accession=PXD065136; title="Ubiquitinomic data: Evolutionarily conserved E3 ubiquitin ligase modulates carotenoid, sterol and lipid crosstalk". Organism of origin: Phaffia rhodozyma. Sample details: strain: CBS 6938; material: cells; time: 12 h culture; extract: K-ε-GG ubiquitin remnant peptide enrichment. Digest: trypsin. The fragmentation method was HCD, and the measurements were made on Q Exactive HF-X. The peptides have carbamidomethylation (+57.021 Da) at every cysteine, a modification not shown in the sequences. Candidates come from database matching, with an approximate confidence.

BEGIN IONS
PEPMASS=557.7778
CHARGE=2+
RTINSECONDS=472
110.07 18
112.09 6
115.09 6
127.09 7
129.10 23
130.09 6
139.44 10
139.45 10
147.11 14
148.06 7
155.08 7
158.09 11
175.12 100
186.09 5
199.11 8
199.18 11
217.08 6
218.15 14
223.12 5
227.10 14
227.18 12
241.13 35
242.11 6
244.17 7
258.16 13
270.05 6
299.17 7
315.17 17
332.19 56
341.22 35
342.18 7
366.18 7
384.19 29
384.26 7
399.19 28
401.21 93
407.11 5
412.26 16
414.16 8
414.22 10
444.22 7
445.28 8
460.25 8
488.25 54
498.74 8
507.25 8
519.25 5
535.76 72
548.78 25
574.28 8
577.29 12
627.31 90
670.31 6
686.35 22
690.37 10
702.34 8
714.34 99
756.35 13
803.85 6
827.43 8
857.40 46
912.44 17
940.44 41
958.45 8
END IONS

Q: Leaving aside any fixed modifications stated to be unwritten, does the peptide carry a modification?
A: No, nothing to report.

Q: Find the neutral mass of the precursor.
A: Subtract 1.00728 from the m/z and multiply the result by 2: 1113.541 Da.

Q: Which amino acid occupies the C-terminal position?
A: Arginine (R)

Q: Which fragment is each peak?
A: 175.12 is y1 +R | 401.21 is y3 +PE | 627.31 is y5 +PE | 756.35 is y6 +E | 857.40 is y7 +T | 507.25 is y8²⁺ +R | 258.16 is b2 +TR | 488.25 is b4 +TE | 714.34 is b6 +PE | 940.44 is b8 +PE | 158.09 is y1-NH3 | 384.19 is y3-NH3 | 498.74 is y8-NH3²⁺ | 241.13 is b2-NH3 | 342.18 is b3-NH3 | 460.25 is a4 | 686.35 is a6 | 912.44 is a8 | 548.78 is p-H2O²⁺ | 199.11 is int(EP-CO) | 227.10 is int(EP) | 112.09 is imm. R-NH3

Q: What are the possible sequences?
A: TRTEPEPER
Confidence: confident, 99%

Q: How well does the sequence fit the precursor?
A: Since the calculated m/z is 557.7780, the error works out to -0.4 ppm.

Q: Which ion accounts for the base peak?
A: The identity of the m/z 175.12 peak is y1: the last residue (R), charge 1+.

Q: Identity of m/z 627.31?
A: The ion at m/z 627.31 is y5, corresponding to the last 5 residues (PEPER), charge 1+.